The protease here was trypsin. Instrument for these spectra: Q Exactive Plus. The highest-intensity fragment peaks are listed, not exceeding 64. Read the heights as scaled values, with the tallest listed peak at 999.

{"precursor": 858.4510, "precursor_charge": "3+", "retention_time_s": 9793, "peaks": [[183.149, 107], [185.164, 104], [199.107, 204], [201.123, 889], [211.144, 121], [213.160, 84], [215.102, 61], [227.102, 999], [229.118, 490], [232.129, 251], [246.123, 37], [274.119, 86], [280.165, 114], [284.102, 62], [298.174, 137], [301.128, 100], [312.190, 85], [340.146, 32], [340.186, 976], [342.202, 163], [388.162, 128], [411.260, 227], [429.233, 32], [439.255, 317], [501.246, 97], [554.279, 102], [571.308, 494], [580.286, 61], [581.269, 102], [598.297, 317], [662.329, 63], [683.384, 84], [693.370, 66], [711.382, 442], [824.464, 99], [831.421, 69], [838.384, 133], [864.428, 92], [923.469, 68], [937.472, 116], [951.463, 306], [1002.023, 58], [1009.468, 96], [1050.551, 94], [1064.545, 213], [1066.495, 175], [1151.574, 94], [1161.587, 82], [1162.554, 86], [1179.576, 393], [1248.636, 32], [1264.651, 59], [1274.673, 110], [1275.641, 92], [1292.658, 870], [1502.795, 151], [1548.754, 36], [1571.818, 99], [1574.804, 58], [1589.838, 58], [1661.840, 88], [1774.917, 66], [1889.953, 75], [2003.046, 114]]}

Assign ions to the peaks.
PE internal (227.102), IPE internal (340.186), a2 (201.123), b12 (1292.658), y5 (571.308), b2 (229.118), PLSWNI internal (711.382), b11 (1179.576), PLSWN internal (598.297), PELV internal (439.255), y2 (232.129), LPLS internal (411.260), y19-NH3^2 (1064.545), PE-CO internal (199.107), b10 (1066.495), b3 (342.202), b14 (1502.795), PLS internal (298.174), SWN internal (388.162), LP internal (211.144), PLS-H2O internal (280.165), b18 (2003.046), LP-CO internal (183.149), LV-CO internal (185.164), y5-NH3 (554.279), WN internal (301.128), b15-H2O (1571.818), LSWN internal (501.246), b9 (1009.468), b19^2 (1050.551), a11 (1151.574), b12-NH3 (1275.641), SW internal (274.119), b11-NH3 (1162.554), LV internal (213.160), b17 (1889.953), y2-NH3 (215.102), y11-NH3 (1264.651), b18^2 (1002.023), b15 (1589.838), SW-CO internal (246.123), b4 (429.233)

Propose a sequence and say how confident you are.
DILSSNNQHGILPLSWNIPELVN
Reliability: 99%

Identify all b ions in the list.
b2, b3, b4, b9, b10, b11, b12, b14, b15, b17, b18 and b19.

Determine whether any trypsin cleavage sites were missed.
Zero missed sites.

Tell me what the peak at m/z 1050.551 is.
m/z 1050.551 is due to b19^2, that is, the first 19 residues (DILSSNNQHGILPLSWNIP), charge 2+.

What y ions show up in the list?
y2 and y5.